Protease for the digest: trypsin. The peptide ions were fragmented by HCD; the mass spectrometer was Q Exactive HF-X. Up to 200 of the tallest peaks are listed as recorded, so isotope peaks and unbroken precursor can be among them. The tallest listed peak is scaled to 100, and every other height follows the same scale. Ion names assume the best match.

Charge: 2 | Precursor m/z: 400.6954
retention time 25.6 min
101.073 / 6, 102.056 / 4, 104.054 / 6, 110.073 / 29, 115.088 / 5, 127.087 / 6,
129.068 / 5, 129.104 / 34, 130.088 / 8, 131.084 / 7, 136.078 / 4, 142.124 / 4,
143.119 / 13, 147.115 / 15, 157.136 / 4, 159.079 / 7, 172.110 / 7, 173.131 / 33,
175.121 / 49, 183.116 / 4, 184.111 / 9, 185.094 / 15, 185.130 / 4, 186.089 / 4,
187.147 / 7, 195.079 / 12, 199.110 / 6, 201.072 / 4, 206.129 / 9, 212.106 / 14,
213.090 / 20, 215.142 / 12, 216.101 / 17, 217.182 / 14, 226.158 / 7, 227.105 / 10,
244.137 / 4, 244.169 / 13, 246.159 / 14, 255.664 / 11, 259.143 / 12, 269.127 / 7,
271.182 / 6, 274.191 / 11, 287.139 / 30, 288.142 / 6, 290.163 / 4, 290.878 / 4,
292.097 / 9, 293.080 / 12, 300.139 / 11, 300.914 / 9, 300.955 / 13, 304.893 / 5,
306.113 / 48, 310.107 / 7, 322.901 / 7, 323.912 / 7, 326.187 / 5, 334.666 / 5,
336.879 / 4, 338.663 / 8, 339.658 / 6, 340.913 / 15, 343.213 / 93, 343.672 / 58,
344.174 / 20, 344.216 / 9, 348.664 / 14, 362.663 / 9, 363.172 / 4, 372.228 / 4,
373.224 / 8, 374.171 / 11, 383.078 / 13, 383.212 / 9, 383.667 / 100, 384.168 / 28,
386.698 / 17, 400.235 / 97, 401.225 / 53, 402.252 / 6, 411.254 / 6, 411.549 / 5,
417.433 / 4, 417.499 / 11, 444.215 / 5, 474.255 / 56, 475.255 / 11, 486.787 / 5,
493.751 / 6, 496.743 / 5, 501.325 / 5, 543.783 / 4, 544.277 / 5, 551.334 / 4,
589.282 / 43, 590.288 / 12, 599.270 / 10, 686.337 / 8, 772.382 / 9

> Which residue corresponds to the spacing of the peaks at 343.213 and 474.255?
Taking the difference yields 131.042, in agreement with methionine (M), residue mass 131.040.

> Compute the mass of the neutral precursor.
Neutral mass = 2 × (m/z − 1.00728) = 799.376 Da.

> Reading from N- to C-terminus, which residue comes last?
Arginine (R)

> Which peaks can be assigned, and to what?
y1 +R 175.121, y2 +A 246.159, y3 +P 343.213, y4 +M 474.255, y5 +D 589.282, y6 +P 686.337, y6²⁺ 343.672, b2 +NP 212.106, y3-NH3 326.187, y6-H2O²⁺ 334.666, b2-NH3 195.079, b3-NH3 310.107, a2 184.111, internal-MPA 300.139, immonium M 104.054, y6²⁺ M+1 344.174, y3 M+1 344.216, y4 M+1 475.255, y5 M+1 590.288

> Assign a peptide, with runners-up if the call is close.
NPDMPAR (confidence 0.99)

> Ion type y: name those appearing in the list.
y1, y2, y3, y4, y5 and y6.

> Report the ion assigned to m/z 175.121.
m/z 175.121 is assigned as y1, that is, the last residue (R), charge 1+.

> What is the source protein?
Translation initiation factor IF-2 (infB, A0AB35FX10, Leuconostoc gelidum), residues 508 to 514 (shared; other genes: 1).

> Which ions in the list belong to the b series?
b2.